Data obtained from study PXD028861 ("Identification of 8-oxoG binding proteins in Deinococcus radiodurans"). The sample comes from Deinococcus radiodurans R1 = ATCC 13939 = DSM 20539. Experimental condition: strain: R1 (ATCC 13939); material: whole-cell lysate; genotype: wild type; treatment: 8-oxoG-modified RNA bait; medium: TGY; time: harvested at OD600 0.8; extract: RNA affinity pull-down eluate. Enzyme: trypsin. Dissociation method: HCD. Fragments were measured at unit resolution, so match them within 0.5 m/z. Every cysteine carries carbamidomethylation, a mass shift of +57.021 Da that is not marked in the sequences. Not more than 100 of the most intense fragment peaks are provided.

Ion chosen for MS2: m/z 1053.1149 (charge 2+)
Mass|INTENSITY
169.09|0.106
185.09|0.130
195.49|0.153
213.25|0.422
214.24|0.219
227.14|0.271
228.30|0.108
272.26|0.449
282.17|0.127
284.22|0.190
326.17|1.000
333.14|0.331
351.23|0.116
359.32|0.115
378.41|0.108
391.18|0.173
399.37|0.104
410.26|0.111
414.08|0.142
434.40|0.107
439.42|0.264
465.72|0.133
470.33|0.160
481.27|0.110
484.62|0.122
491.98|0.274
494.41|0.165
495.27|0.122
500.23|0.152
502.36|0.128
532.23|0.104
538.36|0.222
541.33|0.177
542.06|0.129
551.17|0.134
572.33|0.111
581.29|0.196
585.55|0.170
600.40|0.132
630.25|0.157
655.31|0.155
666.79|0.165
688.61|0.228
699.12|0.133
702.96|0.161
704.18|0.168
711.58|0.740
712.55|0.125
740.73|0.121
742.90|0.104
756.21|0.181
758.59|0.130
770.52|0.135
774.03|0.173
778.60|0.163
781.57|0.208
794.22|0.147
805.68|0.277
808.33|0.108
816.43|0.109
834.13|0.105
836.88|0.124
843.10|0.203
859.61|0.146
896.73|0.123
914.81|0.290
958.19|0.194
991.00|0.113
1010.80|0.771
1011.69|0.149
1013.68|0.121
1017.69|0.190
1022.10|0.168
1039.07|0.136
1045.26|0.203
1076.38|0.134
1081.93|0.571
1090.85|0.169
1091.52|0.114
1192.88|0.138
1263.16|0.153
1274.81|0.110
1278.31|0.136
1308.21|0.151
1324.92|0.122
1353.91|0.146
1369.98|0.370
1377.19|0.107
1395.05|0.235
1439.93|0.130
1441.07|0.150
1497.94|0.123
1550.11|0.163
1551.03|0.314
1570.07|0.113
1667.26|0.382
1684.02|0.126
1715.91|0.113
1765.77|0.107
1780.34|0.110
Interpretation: IVLLVQDDQAPTTPLLQIK
Confidence: 0.99
PTMs: none
Molecular formula: C96H165N23O29
Theoretical neutral mass: 2104.2144 Da
Explained intensity: 29%
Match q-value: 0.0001
Order taken from the database: I1-V2, D8-Q9, P11-T13, P14-K19
Matched peaks: 711.58 = y6, 1010.80 = y9, 1081.93 = y10, 1324.92 = y12, 1439.93 = y13, 1667.26 = y15, 834.13 = y15++, 213.25 = b2, 326.17 = b3, 439.42 = b4, 538.36 = b5, 781.57 = b7, 896.73 = b8 or y8-NH3, 1192.88 = b11 or y11-NH3, 712.55 = y6 isotope, 1011.69 = y9 isotope